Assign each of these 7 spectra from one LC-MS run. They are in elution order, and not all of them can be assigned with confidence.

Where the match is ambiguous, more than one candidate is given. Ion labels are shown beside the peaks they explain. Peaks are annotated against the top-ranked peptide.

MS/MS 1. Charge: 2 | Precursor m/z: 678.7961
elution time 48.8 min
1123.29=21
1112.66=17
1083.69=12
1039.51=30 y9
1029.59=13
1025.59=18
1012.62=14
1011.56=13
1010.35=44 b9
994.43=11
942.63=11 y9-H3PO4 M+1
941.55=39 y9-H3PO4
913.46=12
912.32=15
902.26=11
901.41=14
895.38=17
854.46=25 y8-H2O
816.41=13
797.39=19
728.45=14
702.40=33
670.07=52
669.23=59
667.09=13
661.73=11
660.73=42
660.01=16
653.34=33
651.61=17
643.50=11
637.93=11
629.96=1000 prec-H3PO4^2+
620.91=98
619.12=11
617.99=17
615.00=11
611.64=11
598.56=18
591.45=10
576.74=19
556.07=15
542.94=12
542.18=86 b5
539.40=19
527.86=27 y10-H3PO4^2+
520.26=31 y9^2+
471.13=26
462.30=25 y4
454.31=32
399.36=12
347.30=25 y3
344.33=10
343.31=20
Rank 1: FGIS(ph)GSHEDLSK, 60% / FGISGS(ph)HEDLSK, 35%

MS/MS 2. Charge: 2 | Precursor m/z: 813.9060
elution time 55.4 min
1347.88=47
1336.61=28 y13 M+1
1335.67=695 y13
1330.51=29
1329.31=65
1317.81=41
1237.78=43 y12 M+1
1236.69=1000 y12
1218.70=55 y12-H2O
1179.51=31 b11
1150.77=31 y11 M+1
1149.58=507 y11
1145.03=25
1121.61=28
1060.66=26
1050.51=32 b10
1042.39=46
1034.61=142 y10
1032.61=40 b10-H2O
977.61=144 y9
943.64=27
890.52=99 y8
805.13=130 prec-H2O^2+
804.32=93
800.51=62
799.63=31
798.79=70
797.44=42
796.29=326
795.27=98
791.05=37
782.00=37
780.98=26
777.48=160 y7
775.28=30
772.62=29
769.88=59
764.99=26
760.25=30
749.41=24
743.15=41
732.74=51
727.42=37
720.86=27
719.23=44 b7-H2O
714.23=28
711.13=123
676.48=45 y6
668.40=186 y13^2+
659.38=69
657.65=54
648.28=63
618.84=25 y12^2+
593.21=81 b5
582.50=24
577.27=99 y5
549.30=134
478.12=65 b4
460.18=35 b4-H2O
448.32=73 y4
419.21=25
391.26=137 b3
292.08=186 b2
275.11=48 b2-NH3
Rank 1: YQVSDGSLTVT(fo)SVSR, 85%
Backbone bonds with an ion: 10 of 14; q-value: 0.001

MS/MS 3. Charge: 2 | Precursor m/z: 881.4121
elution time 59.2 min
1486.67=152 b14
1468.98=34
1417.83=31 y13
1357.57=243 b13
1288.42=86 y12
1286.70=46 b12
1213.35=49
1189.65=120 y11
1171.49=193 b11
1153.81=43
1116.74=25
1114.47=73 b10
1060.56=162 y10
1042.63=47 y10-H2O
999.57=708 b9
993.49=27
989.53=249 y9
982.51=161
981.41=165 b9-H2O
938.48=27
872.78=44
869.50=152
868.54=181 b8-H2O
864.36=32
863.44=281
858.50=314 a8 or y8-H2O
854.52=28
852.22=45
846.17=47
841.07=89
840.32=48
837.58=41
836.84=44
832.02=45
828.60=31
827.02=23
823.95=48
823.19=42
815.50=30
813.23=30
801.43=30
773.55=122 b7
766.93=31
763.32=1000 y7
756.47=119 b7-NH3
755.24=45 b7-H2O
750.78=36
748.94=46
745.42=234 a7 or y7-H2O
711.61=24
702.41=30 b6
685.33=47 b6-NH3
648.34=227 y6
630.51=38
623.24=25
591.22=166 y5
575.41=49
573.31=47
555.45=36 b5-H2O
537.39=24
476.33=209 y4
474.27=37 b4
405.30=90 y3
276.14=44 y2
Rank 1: NTEEVEAILN(deam)GDAETR, 99%
Backbone bonds with an ion: 11 of 15; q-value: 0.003

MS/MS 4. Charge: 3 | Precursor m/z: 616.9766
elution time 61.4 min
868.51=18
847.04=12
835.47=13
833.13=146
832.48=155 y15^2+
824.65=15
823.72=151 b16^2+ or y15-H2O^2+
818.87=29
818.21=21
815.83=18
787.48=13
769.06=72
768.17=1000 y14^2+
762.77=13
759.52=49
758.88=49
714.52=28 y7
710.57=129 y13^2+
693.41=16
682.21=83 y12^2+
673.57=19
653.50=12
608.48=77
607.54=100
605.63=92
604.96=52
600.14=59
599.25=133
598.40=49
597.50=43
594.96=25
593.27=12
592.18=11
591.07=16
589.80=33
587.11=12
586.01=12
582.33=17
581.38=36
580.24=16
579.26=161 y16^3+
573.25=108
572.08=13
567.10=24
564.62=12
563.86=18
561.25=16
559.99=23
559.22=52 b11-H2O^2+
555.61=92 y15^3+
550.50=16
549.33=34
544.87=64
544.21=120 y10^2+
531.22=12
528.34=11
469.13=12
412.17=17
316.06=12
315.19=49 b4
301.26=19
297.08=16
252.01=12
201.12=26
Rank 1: GGAEN(deam)GQFPYLGEVKPGK, 90%
Backbone bonds with an ion: 7 of 17; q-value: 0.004

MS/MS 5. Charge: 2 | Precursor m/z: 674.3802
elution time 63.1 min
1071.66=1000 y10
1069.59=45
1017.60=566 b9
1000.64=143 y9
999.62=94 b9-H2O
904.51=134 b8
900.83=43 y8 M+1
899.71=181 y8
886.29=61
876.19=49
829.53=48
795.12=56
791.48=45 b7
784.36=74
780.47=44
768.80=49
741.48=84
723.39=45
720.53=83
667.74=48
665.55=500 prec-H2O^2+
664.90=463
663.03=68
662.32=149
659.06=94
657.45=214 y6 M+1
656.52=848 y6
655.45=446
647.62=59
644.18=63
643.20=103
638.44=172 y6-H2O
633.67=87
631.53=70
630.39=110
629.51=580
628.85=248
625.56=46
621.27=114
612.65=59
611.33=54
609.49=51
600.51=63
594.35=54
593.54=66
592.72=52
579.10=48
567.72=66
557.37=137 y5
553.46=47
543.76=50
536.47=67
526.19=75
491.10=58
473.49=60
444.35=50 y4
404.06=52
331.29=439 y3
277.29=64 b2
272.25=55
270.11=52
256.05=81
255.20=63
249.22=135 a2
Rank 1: YLATS(fo)QVLLSPK, 85%
Backbone bonds with an ion: 7 of 11; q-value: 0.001

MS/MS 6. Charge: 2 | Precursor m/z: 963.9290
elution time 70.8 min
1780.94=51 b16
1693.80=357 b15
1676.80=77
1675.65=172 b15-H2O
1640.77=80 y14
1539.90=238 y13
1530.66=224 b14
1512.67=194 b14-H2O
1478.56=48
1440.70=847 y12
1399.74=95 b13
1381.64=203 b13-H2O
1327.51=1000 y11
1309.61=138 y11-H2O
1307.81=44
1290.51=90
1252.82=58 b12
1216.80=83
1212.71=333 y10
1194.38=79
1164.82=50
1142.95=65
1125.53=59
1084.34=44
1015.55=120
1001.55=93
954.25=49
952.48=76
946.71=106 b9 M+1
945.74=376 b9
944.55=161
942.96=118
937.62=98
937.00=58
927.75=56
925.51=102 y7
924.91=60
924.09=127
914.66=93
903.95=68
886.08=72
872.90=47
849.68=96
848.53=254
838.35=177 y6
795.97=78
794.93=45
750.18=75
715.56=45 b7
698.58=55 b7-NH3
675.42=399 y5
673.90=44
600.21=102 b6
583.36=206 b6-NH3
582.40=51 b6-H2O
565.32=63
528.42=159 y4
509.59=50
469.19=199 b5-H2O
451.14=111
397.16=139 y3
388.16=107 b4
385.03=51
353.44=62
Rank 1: NTATVLDS(fo)DGSYFMYSK, 55% / NTATVLDSDGS(fo)YFMYSK, 20%

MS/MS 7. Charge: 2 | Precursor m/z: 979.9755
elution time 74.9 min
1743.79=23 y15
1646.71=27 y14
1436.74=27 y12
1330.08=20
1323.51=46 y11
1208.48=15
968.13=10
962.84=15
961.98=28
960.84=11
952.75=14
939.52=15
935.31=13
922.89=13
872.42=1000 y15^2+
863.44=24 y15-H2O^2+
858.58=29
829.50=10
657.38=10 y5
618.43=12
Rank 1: NTPPILDSDGT(fo)YFLYSK, 25% / NTPPILDS(fo)DGTYFLYSK, 10%

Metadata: The study covers Mus musculus and Rattus norvegicus. The study characterises the subunit composition and interactomes of native TRPC channel complexes in rodent brain by affinity purification of solubilised plasma membrane fractions with TRPC isoform-specific antibodies, followed by LC-MS/MS. Purifications from rat and mouse brain use different detergents, and purifications from TRPC knockout mouse brains serve as specificity controls. Conditions of this sample: material: brain plasma membrane-enriched fraction; genotype: wild type; extract: solubilised in ComplexioLyte CL-91. Peptides were produced with trypsin as the protease. Fragment masses are of low resolution, good to about 0.5 m/z.